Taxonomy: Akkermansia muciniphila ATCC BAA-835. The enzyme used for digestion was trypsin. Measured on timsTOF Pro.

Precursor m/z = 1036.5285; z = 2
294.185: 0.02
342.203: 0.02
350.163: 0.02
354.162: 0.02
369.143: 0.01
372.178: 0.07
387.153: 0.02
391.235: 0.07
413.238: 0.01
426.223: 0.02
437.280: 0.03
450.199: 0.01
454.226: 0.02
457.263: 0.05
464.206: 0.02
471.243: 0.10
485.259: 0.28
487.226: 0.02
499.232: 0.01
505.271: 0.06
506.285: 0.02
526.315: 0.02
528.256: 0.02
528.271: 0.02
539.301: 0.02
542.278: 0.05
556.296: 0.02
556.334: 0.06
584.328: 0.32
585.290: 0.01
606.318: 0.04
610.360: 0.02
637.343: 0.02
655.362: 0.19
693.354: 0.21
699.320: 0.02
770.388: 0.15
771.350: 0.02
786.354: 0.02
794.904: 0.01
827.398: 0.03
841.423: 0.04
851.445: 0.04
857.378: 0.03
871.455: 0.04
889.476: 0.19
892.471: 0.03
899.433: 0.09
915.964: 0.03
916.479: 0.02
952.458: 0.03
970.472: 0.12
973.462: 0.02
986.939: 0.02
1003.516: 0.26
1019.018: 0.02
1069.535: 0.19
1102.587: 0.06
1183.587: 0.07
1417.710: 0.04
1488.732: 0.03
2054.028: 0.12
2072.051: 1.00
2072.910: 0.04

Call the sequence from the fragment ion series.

The precursor is at m/z 1036.5285, its charge is 2+, and its neutral mass is 2071.042 Da.

y series, C-terminal residue first, counted from water plus a proton (19.018):
y2 294.185: +275.167 = a gap that may be F + K (this step gives no order)
y3 391.235: +97.050 = P
y4 505.271: +114.036 = N
y5 606.318: +101.047 = T
y6 693.354: +87.036 = S
y8 889.476: +196.122 = a gap that may be P + V (this step gives no order)
y9 1003.516: +114.040 = N
y10 1102.587: +99.071 = V
y? 1417.710: +315.123 = a gap that may be E + W (this step gives no order)
y? 1488.732: +71.022 = A
Subtract the last y ion from the whole peptide (MH+): 583.32 = residues not identified by this step

b series read N-terminus first; origin at a proton (1.007):
b? 372.178: +371.171 = residues not identified by this step
b? 485.259: +113.081 = L/I
b? 584.328: +99.069 = V
b? 655.362: +71.034 = A
b? 770.388: +115.026 = D
b? 899.433: +129.045 = E
b? 970.472: +71.039 = A
b? 1069.535: +99.063 = V
b? 1183.587: +114.052 = N

What the steps support is {371.171}LVADEAVN{196.122}STNP{275.167}; they leave the rest open. L stands for leucine or isoleucine, which have the same mass.

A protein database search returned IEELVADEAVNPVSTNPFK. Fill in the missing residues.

371.171: IEE, 371.169 by calculation
196.122: PV, 196.121 by calculation
275.167: FK, 275.163 by calculation
The whole peptide comes to 2071.047 Da, against 2071.042 measured.

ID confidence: confident
Fragment annotation: 294.19: y2 | 342.20: int. ELV | 354.16: b3-H2O | 372.18: b3 | 387.15: int. ADEA | 391.24: y3 | 413.24: int. ELVA | 457.26: a4 | 471.24: int. EELV | 485.26: b4 | 505.27: y4 | 556.33: a5 | 584.33: b5 | 606.32: y5 | 637.34: b6-H2O | 655.36: b6 | 693.35: y6 | 770.39: b7 | 871.46: y8-H2O | 889.48: y8 | 899.43: b8 | 952.46: b9-H2O | 970.47: b9 | 1003.52: y9 | 1069.54: b10 | 1102.59: y10 | 1183.59: b11 | 1417.71: y13 | 1488.73: y14 | 2072.05: p